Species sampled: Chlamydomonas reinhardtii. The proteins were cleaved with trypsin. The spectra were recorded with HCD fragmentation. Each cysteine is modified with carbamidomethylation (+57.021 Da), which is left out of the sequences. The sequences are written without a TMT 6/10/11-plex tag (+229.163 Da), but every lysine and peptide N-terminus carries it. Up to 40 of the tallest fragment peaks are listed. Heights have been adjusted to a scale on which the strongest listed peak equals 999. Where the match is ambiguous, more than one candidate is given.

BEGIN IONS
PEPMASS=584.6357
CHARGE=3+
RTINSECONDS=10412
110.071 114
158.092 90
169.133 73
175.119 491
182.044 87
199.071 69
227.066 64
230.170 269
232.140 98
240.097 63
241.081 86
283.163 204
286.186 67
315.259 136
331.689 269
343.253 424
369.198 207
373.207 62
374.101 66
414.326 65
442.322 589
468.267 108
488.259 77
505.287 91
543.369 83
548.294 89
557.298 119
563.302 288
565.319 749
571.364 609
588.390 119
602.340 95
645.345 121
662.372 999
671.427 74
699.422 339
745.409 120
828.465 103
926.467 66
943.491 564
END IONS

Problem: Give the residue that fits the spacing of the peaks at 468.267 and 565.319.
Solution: Gap of 97.052 observed, consistent with residue mass 97.053 for proline (P).

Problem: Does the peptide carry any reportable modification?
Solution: Yes. Reportable: oxidation on M7.

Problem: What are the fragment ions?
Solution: 175.119 y1 +R; 369.198 y3 +GH; 468.267 y4 +V; 565.319 y5 +P; 283.163 y5²⁺; 662.372 y6 +P; 331.689 y6²⁺; 343.253 b1 +I; 442.322 b2 +V; 571.364 b3 +E; 699.422 b4 +Q; 828.465 b5 +E; 943.491 b6 +D; 158.092 y1-NH3; 548.294 y5-NH3; 645.345 y6-NH3; 745.409 y7-CH4SO; 926.467 b6-NH3; 315.259 a1; 414.326 a2; 543.369 a3; 671.427 a4; 563.302 precursor-CH4SO³⁺; 488.259 int. PPVGH; 110.071 imm H; 230.170 tag ion

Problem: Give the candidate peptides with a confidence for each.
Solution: IVEQEDM[+15.9949]PPVGHR
Posterior probability: 99%

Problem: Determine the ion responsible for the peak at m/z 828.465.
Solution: It is b5 at m/z 828.465: the first 5 residues (IVEQE), charge 1+.